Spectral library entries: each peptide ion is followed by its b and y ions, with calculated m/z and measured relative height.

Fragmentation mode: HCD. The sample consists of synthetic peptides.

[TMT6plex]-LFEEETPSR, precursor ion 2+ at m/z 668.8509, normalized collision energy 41
175.119 100 (y1)
262.151 8 (y2)
343.254 97 (b1)
359.204 54 (y3)
460.251 56 (y4)
490.323 48 (b2)
589.294 22 (y5)
619.365 64 (b3)
718.337 20 (y6)
748.408 61 (b4)
847.379 8 (y7)
877.450 36 (b5)
978.498 7 (b6)
994.448 18 (y8)

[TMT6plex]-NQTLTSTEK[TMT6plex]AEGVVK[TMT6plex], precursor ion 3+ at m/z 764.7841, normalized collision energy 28
344.213 37 (b1)
376.276 69 (y1)
472.272 32 (b2)
475.344 43 (y2)
573.319 20 (b3)
574.413 8 (y3)
594.889 59 (y7++)
631.434 77 (y4)
659.411 16 (y8++)
686.403 23 (b4)
709.935 22 (y9++)
731.419 67 (b9++)
753.451 47 (y10++)
760.477 41 (y5)
766.938 67 (b10++)
787.451 15 (b5)
803.974 49 (y11++)
831.459 100 (b11++)
859.970 14 (b12++)
860.516 36 (y12++)
909.504 47 (b13++)
911.040 35 (y13++)
959.038 35 (b14++)
975.070 25 (y14++)
1104.573 14 (b8)

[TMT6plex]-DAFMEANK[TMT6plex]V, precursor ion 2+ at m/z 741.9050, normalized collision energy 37
345.197 100 (b1)
416.234 68 (b2)
475.344 27 (y2)
563.303 69 (b3)
589.387 30 (y3)
660.424 43 (y4)
683.365 24 (b8++)
694.343 38 (b4)
789.467 27 (y5)
823.386 51 (b5)
894.423 25 (b6)
920.507 23 (y6)
1008.466 16 (b7)
1067.576 15 (y7)
1138.613 19 (y8)

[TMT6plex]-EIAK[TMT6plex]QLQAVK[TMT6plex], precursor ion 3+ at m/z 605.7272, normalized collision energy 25
359.213 13 (b1)
376.276 22 (y1)
450.800 21 (b4++)
472.297 9 (b2)
475.344 25 (y2)
514.829 48 (b5++)
543.334 6 (b3)
546.381 40 (y3)
571.371 100 (b6++)
635.400 80 (b7++)
636.924 16 (y7++)
670.919 52 (b8++)
672.442 28 (y8++)
674.440 52 (y4)
720.453 37 (b9++)
728.984 33 (y9++)
787.524 19 (y5)
915.582 14 (y6)

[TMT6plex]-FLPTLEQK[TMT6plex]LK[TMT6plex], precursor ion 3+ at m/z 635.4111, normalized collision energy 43
376.276 30 (y1)
377.239 100 (b1)
423.812 6 (y3++)
487.842 10 (y4++)
489.360 20 (y2)
490.323 54 (b2)
552.363 7 (y5++)
608.905 8 (y6++)
659.429 6 (y7++)
688.423 7 (b4)
707.955 58 (y8++)
764.497 7 (y9++)
764.979 9 (b9++)
801.507 4 (b5)
846.618 4 (y3)
930.550 6 (b6)
974.676 4 (y4)
1058.608 2 (b7)
1103.719 3 (y5)
1414.903 3 (y8)
1415.866 3 (b8)

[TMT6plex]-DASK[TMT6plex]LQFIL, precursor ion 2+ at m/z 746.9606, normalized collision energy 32
245.186 2 (y2)
345.197 10 (b1)
416.234 3 (b2)
430.766 7 (b4++)
487.308 13 (b5++)
495.831 1 (y6++)
503.266 2 (b3)
551.337 60 (b6++)
624.871 100 (b7++)
681.413 87 (b8++)
860.524 2 (b4)
973.608 2 (b5)
990.655 2 (y6)
1077.687 2 (y7)
1101.667 2 (b6)
1148.724 4 (y8)

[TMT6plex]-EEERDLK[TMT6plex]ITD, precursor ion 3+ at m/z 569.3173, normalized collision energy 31
235.092 12 (y2)
348.177 3 (y3)
359.213 9 (b1)
387.203 13 (b4++)
444.717 31 (b5++)
488.255 53 (b2)
501.259 3 (b6++)
545.327 28 (y7++)
609.848 100 (y8++)
617.298 13 (b3)
674.370 7 (y9++)
705.434 4 (y4)
736.430 1 (b8++)
818.518 10 (y5)
933.545 2 (y6)

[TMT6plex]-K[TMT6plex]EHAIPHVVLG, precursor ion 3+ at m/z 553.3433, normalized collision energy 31
189.123 6 (y2)
288.192 3 (y3)
358.739 3 (b2++)
427.268 3 (b3++)
462.787 11 (b4++)
519.329 100 (b5++)
567.855 6 (b6++)
621.372 2 (y6)
636.385 89 (b7++)
685.919 13 (b8++)
735.453 3 (b9++)
1037.651 6 (b5)

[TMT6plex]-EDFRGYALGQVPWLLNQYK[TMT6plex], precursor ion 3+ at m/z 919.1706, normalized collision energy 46
359.213 28 (b1)
376.276 100 (y1)
389.208 14 (b4++)
474.240 99 (b2)
534.769 15 (b7++)
539.339 72 (y2)
591.311 12 (b8++)
619.822 28 (b9++)
621.308 18 (b3)
667.398 25 (y3)
683.851 53 (b10++)
733.385 11 (b11++)
777.409 10 (b4)
781.441 35 (y4)
894.525 18 (y5)
1181.615 8 (b8)
1238.637 15 (b9)